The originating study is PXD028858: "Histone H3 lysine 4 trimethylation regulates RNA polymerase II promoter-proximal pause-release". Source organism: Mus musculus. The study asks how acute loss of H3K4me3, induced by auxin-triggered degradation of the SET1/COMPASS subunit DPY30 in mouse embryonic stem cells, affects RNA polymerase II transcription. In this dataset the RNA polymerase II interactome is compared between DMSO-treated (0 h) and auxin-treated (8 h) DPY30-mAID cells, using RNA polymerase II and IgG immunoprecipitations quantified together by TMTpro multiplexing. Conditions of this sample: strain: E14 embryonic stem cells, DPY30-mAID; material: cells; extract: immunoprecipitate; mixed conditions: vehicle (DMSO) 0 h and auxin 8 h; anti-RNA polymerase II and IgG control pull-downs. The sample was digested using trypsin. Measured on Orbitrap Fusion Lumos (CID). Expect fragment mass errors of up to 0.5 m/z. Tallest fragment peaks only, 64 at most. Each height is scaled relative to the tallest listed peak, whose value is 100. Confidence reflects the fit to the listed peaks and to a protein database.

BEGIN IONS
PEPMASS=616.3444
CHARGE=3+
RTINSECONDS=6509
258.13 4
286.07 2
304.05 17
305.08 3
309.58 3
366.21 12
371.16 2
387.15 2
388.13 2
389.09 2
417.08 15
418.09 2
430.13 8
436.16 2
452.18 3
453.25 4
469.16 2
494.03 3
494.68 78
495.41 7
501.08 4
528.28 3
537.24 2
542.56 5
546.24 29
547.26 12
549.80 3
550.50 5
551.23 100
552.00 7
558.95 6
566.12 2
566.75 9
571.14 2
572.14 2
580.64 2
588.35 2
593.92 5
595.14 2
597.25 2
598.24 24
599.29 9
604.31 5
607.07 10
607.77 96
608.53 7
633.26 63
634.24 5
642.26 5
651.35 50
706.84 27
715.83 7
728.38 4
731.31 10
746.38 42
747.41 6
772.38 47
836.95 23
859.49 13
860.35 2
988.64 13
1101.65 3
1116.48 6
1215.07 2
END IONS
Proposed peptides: {"[TMTpro]-NQALQELISELER": "99%"}
Chemical formula: C73[13C]7H136N20[15N]2O27 | Calculated mass: 1846.0121 Da | Precursor mass error: -0.4 ppm | Share of listed intensity explained: 80% | Backbone bonds with an ion: 8 of 12 | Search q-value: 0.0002 | Protein match: E3 ubiquitin-protein ligase TRIM21 (Trim21, Q62191) | Location: 226-238 | Measured neutral mass: 1846.011 Da | Order taken from the database: N1-L4, Q5-E6
Annotated peaks:
286.07 y2-H2O
304.05 y2
366.21 b4++
417.08 y3
418.09 y3 isotope
430.13 y7++
494.68 y8++ or b6++
528.28 y4-H2O
546.24 y4
551.23 b7++
558.95 y9++
607.77 b8++
633.26 y5
634.24 y5 isotope
651.35 b9++ or y11++
706.84 b10-H2O++
715.83 b10++
728.38 y6-H2O
731.31 b4
746.38 y6
747.41 y6 isotope
772.38 b11++
836.95 b12++
859.49 y7 or b5
988.64 y8 or b6
1101.65 b7
1116.48 y9